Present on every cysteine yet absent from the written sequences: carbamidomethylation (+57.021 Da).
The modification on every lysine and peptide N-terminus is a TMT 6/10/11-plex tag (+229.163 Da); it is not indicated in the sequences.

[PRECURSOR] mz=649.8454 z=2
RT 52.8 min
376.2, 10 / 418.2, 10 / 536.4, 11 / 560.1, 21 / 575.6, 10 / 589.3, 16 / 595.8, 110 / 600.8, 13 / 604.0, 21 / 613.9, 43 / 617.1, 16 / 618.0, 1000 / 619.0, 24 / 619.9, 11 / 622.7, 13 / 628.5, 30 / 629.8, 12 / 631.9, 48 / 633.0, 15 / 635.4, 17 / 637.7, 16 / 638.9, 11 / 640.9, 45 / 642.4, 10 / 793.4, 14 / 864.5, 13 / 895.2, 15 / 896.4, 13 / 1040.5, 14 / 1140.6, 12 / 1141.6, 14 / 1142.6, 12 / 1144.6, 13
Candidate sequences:
* DSTMVCK [80%]
* another sequence or form [20%]
Explained peaks: precursor-H2O++ at 640.9

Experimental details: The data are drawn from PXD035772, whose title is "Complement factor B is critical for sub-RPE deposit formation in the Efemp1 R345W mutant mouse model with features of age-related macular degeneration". Material from Mus musculus was analysed. Protease: trypsin. Acquisition: CID on Orbitrap Fusion Lumos. The fragment scans are low resolution (about ±0.5 m/z).